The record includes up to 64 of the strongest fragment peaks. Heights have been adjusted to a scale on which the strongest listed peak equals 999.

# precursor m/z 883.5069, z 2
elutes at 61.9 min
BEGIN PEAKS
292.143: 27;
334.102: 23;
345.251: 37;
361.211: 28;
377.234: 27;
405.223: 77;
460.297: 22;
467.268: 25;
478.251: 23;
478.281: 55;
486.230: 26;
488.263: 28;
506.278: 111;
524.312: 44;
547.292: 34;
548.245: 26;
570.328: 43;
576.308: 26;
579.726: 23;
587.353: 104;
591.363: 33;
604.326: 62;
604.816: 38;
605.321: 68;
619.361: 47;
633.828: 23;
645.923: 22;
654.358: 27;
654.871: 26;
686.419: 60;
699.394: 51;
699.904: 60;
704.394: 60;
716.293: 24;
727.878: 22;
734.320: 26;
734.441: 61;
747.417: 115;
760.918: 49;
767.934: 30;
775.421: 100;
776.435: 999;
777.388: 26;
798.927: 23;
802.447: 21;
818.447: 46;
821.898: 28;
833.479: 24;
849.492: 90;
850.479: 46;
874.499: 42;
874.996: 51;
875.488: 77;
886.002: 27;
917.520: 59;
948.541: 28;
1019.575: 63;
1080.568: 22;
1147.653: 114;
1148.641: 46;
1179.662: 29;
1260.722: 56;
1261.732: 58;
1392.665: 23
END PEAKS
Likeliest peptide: TLPGHIQAVYVQNVVK (99%)
Modifications: none
Elemental formula: C81H132N22O22
Calculated monoisotopic mass: 1764.9887 Da
Share of listed intensity explained: 67%
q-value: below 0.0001
Protein's organism: Homo sapiens
Peptide ends: one end was not made by the enzyme
Residues whose order the peaks leave open: T1-L2, P3-G4, V15-K16
Labelled peaks: internal PGH (292.143); y_3 (345.251); internal LPGH (405.223); a_5 (478.281); b_5-H2O (488.263); b_5 (506.278); y_5-NH3 (570.328); y_5 (587.353); a_6 (591.363); b_6 (619.361); b_12^2 (654.358); y_6 (686.419); y_12^2 (699.394); b_7 (747.417); b_14^2 (760.918); y_14-NH3^2 (767.934); y_14^2 (776.435); b_8 (818.447); y_7 (849.492); precursor-H2O^2 (874.499); precursor-NH3^2 (874.996); b_9 (917.520); y_8 (948.541); y_9 (1019.575); b_10 (1080.568); y_10 (1147.653); b_11 (1179.662); y_11 (1260.722); y_11 iso1 (1261.732)

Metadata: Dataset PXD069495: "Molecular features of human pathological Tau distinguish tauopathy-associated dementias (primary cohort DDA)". This one is from Homo sapiens. Conditions of this sample: material: cerebral cortex; clinical group: chronic traumatic encephalopathy; extract: sarkosyl-insoluble fraction. Proteolysis was carried out with trypsin. Spectra from timsTOF Pro.